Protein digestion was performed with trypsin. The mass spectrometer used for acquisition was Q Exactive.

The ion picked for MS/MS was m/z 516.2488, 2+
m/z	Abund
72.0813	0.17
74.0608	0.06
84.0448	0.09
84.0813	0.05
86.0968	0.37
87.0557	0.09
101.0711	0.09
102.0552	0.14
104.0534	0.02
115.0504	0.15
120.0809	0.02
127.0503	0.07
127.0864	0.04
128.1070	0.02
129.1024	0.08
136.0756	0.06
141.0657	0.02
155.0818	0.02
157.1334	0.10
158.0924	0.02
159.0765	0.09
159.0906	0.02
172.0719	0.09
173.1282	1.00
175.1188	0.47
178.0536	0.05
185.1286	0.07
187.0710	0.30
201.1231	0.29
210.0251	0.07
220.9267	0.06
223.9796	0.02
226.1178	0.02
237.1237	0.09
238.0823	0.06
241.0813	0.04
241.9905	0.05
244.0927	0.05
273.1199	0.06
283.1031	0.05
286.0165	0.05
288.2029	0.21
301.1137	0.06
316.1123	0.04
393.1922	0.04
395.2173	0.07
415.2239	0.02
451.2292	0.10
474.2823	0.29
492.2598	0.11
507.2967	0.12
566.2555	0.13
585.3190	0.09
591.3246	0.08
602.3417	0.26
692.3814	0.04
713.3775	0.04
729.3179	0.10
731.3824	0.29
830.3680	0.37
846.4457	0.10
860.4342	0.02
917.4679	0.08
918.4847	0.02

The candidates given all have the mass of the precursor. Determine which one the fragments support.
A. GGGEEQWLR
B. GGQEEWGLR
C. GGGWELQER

Which one? A, GGGEEQWLR. Matched ions (b and y): 9 for A, 3 for B and 4 for C.

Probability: 99%
Interpreted peaks:
y1 +R	175.1188
y2 +L	288.2029
y3 +W	474.2823
y4 +Q	602.3417
y5 +E	731.3824
y6 +E	860.4342
b2 +GG	115.0504
b3 +G	172.0719
b4 +E	301.1137
y1-NH3	158.0924
y4-NH3	585.3190
y5-H2O	713.3775
b4-H2O	283.1031
a2	87.0557
a4	273.1199
internal GGE	244.0927
internal GEE	316.1123
Imm-E-H2O	84.0448
Imm-L/I	86.0968
Imm-Q	101.0711
Imm-E	102.0552
Imm-W	159.0906